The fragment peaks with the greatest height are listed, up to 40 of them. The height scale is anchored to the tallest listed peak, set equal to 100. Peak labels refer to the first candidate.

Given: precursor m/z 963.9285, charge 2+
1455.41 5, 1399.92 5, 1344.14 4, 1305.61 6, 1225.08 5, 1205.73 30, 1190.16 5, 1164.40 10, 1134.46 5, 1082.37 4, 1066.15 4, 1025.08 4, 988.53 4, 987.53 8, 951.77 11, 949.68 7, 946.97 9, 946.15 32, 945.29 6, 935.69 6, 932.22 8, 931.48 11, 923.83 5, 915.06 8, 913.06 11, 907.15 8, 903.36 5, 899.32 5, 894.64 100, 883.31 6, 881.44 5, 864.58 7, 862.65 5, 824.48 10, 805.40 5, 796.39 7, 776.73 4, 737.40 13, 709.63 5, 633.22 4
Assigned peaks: 737.40 -> y7 | 824.48 -> y8 | 987.53 -> y9 | 1305.61 -> y12 | 1134.46 -> y10 | 988.53 -> y9+i
Call: YESNQGNFYSPSVGSYK 0.90
PTMs: none; Monoisotopic mass: 1925.8432 Da; Precursor mass error: -0.4 ppm; Cleavages seen: 5 of 16; Source protein: GOLD domain-containing protein (KP509_14G036100, A0A8T2TAZ2); Location: 381-397; Organism: Ceratopteris richardii

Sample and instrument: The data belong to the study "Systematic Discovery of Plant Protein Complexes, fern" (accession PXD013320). Species: Ceratopteris richardii. Digestion of the proteins employed trypsin. The instrument in this experiment was Orbitrap Fusion. Fragment tolerance: 0.5 m/z.